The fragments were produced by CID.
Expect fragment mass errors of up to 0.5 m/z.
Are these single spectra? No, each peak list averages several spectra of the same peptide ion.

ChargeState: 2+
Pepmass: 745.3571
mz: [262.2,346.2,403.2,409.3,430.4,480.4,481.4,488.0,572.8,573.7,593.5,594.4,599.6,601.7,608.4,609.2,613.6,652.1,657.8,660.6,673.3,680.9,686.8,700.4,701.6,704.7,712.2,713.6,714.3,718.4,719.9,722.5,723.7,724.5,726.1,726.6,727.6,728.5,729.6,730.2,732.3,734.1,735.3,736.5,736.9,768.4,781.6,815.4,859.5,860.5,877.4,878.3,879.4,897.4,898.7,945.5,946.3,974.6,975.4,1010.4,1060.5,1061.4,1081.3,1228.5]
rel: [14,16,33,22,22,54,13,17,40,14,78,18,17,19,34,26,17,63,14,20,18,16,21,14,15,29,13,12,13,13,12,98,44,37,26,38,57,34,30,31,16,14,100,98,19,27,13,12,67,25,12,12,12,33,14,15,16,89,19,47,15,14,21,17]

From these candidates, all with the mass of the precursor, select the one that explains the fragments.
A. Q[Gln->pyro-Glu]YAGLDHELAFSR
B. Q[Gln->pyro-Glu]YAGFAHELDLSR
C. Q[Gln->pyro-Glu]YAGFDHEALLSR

Answer: A, Q[Gln->pyro-Glu]YAGLDHELAFSR.

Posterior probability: 99%
Assignments:
- 262.2: y2
- 346.2: b3
- 403.2: b4
- 409.3: y3
- 430.4: y7^2
- 480.4: y4
- 481.4: y4 isotope
- 488.0: y8^2
- 572.8: y10^2
- 593.5: y5
- 594.4: y5 isotope
- 608.4: y11^2
- 722.5: y6
- 768.4: b7
- 859.5: y7
- 860.5: y7 isotope
- 897.4: b8
- 974.6: y8
- 975.4: y8 isotope
- 1010.4: b9
- 1228.5: b11